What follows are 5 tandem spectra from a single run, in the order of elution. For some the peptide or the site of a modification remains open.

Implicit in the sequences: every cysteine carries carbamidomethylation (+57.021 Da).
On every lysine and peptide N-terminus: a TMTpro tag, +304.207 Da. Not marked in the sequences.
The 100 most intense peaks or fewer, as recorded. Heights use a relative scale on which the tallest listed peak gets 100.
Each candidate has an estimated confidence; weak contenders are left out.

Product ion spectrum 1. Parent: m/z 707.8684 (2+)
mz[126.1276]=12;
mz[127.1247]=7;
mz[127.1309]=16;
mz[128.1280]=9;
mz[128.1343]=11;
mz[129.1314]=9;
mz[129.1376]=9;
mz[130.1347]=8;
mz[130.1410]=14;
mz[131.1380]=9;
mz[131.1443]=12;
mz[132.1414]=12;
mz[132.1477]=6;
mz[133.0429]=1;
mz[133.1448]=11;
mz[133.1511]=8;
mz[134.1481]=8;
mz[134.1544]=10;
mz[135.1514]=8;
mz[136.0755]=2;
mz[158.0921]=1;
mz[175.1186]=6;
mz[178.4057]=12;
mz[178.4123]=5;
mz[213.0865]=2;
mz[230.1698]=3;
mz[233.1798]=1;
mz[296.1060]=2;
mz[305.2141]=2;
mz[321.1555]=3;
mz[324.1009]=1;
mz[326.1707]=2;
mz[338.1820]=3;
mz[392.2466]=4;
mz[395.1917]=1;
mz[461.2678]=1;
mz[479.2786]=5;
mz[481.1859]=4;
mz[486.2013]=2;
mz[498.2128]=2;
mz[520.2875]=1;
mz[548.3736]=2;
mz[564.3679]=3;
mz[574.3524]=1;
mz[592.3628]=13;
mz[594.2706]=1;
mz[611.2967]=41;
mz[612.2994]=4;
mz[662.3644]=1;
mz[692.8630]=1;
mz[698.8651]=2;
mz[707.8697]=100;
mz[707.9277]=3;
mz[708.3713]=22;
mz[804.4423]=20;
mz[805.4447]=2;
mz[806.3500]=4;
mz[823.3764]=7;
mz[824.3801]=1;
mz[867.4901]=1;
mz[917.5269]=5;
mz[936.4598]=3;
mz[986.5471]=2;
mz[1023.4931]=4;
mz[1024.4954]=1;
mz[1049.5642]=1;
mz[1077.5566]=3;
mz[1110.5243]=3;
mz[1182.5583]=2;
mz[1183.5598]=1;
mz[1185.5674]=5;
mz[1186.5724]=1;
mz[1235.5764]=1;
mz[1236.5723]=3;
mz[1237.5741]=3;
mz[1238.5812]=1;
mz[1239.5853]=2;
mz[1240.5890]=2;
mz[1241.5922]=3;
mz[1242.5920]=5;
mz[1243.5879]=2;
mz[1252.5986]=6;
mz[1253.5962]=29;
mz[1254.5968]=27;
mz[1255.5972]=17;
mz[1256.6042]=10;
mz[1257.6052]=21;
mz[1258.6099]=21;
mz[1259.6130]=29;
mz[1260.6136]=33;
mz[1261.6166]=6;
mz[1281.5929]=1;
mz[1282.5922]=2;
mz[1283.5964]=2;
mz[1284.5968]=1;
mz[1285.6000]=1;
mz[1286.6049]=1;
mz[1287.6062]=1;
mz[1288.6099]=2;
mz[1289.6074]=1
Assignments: 175.1186: y1 | 338.1820: y2 | 498.2128: y3 | 611.2967: y4 | 823.3764: y6 | 936.4598: y7 | 1023.4931: y8 | 392.2466: b1 | 479.2786: b2 | 592.3628: b3 | 804.4423: b5 | 917.5269: b6 | 1077.5566: b7 | 158.0921: y1-NH3 | 321.1555: y2-NH3 | 481.1859: y3-NH3 | 594.2706: y4-NH3 | 806.3500: y6-NH3 | 461.2678: b2-H2O | 574.3524: b3-H2O | 564.3679: a3 | 1049.5642: a7 | 698.8651: precursor-H2O²⁺ | 707.8697: precursor²⁺ | 326.1707: int LPD | 486.2013: int PDIC | 133.0429: C(cam) immonium | 136.0755: Y immonium | 305.2141: tag ion | 126.1276: reporter | 127.1247: reporter | 127.1309: reporter | 128.1280: reporter | 128.1343: reporter | 129.1314: reporter | 129.1376: reporter | 130.1347: reporter | 130.1410: reporter | 131.1380: reporter | 131.1443: reporter | 132.1414: reporter | 132.1477: reporter | 133.1448: reporter | 133.1511: reporter | 134.1481: reporter | 134.1544: reporter | 135.1514: reporter | 612.2994: y4 M+1 | 708.3713: precursor²⁺ M+1 | 805.4447: b5 M+1 | 824.3801: y6 M+1 | 1024.4954: y8 M+1
Best hit: SSLPDICYR [0.99]
Theoretical neutral mass: 1413.7247 Da; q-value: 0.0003; Protein's organism: Homo sapiens

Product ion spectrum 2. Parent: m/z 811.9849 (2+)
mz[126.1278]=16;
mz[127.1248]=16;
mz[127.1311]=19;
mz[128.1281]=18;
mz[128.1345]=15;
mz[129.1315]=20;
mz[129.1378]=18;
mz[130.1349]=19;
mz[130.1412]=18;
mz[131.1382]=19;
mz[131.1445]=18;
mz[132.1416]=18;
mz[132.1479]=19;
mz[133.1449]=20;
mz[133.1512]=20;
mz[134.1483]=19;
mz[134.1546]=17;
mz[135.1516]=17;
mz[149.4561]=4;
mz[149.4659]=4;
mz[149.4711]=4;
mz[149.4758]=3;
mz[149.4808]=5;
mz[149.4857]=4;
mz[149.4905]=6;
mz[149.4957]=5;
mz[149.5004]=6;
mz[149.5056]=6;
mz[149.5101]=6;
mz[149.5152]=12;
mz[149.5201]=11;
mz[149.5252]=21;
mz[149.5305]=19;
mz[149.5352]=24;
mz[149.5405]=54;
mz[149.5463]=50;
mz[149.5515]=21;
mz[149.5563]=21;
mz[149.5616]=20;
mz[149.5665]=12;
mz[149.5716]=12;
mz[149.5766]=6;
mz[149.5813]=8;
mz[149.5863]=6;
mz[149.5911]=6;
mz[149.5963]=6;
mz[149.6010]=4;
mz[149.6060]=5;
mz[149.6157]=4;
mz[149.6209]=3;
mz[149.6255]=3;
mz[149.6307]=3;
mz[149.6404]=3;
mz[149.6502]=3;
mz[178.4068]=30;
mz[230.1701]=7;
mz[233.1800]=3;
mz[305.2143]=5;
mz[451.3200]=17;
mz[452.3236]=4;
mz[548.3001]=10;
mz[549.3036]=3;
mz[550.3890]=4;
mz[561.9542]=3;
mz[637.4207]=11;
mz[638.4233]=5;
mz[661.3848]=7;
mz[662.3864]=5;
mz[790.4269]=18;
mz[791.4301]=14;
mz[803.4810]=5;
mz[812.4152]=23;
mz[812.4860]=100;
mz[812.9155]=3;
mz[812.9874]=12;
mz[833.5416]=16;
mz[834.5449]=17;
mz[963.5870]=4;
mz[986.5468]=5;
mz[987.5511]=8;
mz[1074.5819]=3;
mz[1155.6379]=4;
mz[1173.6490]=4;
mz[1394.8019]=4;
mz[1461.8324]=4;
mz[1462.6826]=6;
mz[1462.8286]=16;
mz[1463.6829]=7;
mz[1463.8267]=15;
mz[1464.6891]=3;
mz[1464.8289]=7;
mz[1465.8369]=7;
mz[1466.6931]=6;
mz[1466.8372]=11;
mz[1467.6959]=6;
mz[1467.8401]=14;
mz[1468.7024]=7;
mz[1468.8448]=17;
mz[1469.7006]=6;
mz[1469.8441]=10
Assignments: 451.3200: y1 | 550.3890: y2 | 637.4207: y3 | 833.5416: y5 | 548.3001: b3 | 661.3848: b4 | 790.4269: b5 | 986.5468: b7 | 305.2143: tag ion | 126.1278: reporter | 127.1248: reporter | 127.1311: reporter | 128.1281: reporter | 128.1345: reporter | 129.1315: reporter | 129.1378: reporter | 130.1349: reporter | 130.1412: reporter | 131.1382: reporter | 131.1445: reporter | 132.1416: reporter | 132.1479: reporter | 133.1449: reporter | 133.1512: reporter | 134.1483: reporter | 134.1546: reporter | 135.1516: reporter | 452.3236: y1 M+1 | 549.3036: b3 M+1 | 638.4233: y3 M+1 | 662.3864: b4 M+1 | 791.4301: b5 M+1 | 834.5449: y5 M+1
Best hit: GGEIQ[Deamidated]PVSVK [0.65] / anything else [0.35]

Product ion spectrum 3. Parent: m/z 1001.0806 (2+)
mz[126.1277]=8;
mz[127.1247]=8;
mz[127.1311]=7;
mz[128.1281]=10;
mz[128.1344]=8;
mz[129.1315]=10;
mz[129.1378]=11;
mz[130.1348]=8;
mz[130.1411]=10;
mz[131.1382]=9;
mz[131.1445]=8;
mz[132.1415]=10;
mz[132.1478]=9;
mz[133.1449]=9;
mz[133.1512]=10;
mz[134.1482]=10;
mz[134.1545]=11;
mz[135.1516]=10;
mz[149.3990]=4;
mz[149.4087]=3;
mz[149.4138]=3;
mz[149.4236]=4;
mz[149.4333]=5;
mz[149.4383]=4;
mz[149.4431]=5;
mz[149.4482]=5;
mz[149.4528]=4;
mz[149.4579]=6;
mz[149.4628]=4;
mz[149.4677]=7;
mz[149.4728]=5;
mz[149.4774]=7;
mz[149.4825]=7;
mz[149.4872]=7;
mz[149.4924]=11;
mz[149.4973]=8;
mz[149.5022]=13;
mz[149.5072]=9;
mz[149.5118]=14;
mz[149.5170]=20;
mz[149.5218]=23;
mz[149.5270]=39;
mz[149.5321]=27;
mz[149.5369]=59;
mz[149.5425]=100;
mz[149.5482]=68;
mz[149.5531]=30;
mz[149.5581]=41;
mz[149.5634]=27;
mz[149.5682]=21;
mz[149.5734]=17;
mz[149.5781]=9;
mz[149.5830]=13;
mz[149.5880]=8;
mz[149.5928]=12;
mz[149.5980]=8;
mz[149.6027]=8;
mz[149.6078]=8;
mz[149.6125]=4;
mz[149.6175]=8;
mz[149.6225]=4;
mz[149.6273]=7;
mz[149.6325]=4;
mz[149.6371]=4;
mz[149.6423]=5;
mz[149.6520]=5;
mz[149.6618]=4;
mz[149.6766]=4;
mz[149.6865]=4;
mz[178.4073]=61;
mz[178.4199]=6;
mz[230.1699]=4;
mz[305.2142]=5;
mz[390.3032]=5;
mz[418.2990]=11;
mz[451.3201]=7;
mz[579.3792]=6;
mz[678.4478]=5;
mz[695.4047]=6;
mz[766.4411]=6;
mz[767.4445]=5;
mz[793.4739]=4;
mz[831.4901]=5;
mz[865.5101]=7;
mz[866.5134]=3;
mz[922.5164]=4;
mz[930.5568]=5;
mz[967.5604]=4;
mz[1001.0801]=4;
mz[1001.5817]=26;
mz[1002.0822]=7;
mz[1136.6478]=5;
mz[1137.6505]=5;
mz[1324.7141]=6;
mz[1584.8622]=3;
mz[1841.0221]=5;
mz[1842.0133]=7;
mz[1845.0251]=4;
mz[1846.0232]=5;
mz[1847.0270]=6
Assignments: 451.3201: y1 | 579.3792: y2 | 678.4478: y3 | 793.4739: y4 | 922.5164: y5 | 1136.6478: y7 | 418.2990: b1 | 695.4047: b3 | 766.4411: b4 | 865.5101: b5 | 390.3032: a1 | 1001.0801: precursor²⁺ | 305.2142: tag ion | 126.1277: reporter | 127.1247: reporter | 127.1311: reporter | 128.1281: reporter | 128.1344: reporter | 129.1315: reporter | 129.1378: reporter | 130.1348: reporter | 130.1411: reporter | 131.1382: reporter | 131.1445: reporter | 132.1415: reporter | 132.1478: reporter | 133.1449: reporter | 133.1512: reporter | 134.1482: reporter | 134.1545: reporter | 135.1516: reporter | 767.4445: b4 M+1 | 866.5134: b5 M+1 | 1137.6505: y7 M+1
Best hit: LYNAVTIEDVQK [0.90]
Theoretical neutral mass: 2000.1439 Da; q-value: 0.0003; Protein's organism: Homo sapiens

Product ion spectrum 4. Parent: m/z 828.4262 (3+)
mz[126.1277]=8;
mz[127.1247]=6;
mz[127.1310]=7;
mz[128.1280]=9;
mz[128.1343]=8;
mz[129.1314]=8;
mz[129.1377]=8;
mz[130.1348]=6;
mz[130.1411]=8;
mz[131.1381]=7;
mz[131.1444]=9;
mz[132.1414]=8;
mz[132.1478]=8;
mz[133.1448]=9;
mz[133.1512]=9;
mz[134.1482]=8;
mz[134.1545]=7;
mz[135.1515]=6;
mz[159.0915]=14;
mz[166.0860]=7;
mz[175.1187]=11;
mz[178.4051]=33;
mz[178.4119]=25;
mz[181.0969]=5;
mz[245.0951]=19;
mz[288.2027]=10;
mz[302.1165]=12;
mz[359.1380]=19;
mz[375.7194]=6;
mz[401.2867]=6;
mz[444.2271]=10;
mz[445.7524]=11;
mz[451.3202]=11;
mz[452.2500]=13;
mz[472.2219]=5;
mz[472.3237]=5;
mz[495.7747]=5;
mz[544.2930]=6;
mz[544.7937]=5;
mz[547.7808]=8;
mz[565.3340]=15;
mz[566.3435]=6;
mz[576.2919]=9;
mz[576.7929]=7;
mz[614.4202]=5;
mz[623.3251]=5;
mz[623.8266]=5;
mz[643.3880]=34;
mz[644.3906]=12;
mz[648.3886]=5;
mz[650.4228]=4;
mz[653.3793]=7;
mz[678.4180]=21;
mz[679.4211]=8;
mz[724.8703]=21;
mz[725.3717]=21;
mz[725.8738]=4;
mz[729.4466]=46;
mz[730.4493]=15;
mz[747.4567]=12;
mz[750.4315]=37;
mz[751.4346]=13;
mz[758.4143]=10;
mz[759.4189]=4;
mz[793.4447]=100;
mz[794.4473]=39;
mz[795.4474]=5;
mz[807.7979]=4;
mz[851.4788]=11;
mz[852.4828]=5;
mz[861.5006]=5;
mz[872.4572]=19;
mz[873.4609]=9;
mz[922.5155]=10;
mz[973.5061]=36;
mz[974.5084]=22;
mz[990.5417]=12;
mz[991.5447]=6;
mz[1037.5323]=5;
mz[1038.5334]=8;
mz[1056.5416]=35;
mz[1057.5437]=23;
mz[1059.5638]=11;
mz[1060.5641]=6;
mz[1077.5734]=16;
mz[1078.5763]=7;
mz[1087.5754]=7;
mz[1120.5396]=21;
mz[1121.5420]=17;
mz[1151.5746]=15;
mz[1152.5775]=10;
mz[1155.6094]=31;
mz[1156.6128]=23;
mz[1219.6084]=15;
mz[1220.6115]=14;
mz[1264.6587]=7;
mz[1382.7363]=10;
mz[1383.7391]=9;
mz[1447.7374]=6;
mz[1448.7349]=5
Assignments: 175.1187: y1 | 288.2027: y2 | 401.2867: y3 | 472.3237: y4 | 643.3880: y6 | 758.4143: y7 | 872.4572: y8 | 973.5061: y9 | 1120.5396: y10 | 1219.6084: y11 | 1037.5323: b6 | 1151.5746: b8 | 1264.6587: b9 | 1056.5416: y10-CH4SO | 1155.6094: y11-CH4SO | 1382.7363: y14-CH4SO | 126.1277: reporter | 127.1247: reporter | 127.1310: reporter | 128.1280: reporter | 128.1343: reporter | 129.1314: reporter | 129.1377: reporter | 130.1348: reporter | 130.1411: reporter | 131.1381: reporter | 131.1444: reporter | 132.1414: reporter | 132.1478: reporter | 133.1448: reporter | 133.1512: reporter | 134.1482: reporter | 134.1545: reporter | 135.1515: reporter | 644.3906: y6 M+1 | 759.4189: y7 M+1 | 873.4609: y8 M+1 | 974.5084: y9 M+1 | 1057.5437: y10-CH4SO M+1 | 1121.5420: y10 M+1 | 1152.5775: b8 M+1 | 1156.6128: y11-CH4SO M+1 | 1220.6115: y11 M+1 | 1383.7391: y14-CH4SO M+1
Best hit: M[Dioxidation]LLDPMGGIVM[Oxidation]TNDGNAILR [0.60] / MLLDPM[Dioxidation]GGIVM[Oxidation]TNDGNAILR [0.25]
The fragments leave the site open.
Protein's organism: Homo sapiens

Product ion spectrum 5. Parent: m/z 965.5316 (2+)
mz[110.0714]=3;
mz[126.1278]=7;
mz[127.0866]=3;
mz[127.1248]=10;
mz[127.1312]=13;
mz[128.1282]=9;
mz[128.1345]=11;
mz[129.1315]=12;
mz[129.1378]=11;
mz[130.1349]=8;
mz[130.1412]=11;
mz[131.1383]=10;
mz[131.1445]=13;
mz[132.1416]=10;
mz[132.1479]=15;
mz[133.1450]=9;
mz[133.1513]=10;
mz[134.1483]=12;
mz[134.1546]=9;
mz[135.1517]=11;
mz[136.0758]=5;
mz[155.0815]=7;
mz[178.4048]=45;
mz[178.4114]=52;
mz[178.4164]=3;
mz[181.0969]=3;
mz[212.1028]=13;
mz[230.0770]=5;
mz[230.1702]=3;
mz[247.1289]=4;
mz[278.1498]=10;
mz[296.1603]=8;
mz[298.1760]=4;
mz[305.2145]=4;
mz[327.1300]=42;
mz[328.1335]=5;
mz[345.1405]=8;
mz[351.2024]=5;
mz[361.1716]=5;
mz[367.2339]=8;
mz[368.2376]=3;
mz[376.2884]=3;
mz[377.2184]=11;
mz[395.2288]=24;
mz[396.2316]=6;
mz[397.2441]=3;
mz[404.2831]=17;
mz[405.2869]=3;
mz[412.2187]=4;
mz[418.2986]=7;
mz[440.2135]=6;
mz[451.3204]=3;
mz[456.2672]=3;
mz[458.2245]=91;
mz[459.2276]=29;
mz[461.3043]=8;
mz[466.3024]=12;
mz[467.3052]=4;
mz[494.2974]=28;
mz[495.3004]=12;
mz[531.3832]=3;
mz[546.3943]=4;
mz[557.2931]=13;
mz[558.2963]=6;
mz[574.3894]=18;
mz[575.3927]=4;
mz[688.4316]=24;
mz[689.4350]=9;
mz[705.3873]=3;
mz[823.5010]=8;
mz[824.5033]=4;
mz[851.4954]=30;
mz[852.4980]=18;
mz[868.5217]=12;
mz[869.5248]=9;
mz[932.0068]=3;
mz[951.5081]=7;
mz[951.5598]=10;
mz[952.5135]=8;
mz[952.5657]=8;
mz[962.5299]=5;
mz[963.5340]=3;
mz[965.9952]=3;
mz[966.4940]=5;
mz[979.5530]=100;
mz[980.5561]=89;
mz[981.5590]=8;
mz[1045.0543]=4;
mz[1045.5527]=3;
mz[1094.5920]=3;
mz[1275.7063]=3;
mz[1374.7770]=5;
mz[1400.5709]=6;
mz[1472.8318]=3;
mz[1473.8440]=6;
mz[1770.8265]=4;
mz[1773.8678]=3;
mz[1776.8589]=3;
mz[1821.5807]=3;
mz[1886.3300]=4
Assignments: 247.1289: y2 | 361.1716: y4 | 458.2245: y5 | 557.2931: y6 | 951.5081: y10 | 404.2831: b1 | 461.3043: b2 | 574.3894: b3 | 688.4316: b4 | 851.4954: b5 | 979.5530: b6 | 1472.8318: b11 | 440.2135: y5-H2O | 962.5299: b6-NH3 | 376.2884: a1 | 546.3943: a3 | 823.5010: a5 | 951.5598: a6 | 127.0866: int PG-CO | 155.0815: int PG | 212.1028: int PGG | 230.0770: int GGD | 278.1498: int PPT-H2O | 296.1603: int PPT | 298.1760: int PTV | 327.1300: int PGGD | 395.2288: int PPTV | 397.2441: int PTVV | 494.2974: int PPTVV | 136.0758: Y immonium | 305.2145: tag ion | 126.1278: reporter | 127.1248: reporter | 127.1312: reporter | 128.1282: reporter | 128.1345: reporter | 129.1315: reporter | 129.1378: reporter | 130.1349: reporter | 130.1412: reporter | 131.1383: reporter | 131.1445: reporter | 132.1416: reporter | 132.1479: reporter | 133.1450: reporter | 133.1513: reporter | 134.1483: reporter | 134.1546: reporter | 135.1517: reporter | 328.1335: int PGGD M+1 | 396.2316: int PPTV M+1 | 405.2869: b1 M+1 | 459.2276: y5 M+1 | 495.3004: int PPTVV M+1 | 558.2963: y6 M+1 | 575.3927: b3 M+1 | 689.4350: b4 M+1 | 824.5033: a5 M+1 | 852.4980: b5 M+1 | 952.5657: a6 M+1 | 963.5340: b6-NH3 M+1 | 980.5561: b6 M+1 | 981.5590: b6 M+2
Best hit: VGINYQPPTVVPGGDL [0.99]
Theoretical neutral mass: 1929.0532 Da; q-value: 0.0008

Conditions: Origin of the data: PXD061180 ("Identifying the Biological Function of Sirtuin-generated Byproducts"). Species of origin: Homo sapiens. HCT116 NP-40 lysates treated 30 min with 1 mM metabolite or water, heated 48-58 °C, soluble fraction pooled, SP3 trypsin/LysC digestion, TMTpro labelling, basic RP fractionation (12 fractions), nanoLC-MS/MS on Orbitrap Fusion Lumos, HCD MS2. Recorded for this sample: strain: HCT116; material: cell lysate; extract: soluble fraction after 48-58 °C heat gradient; multiplexed treatments: water control, O-acetyl-ADP-ribose, ADP-ribose, nicotinamide, NAD, AMP (1 mM each). Proteins were digested with trypsin. Spectra were acquired by HCD fragmentation; the instrument was Orbitrap Fusion Lumos.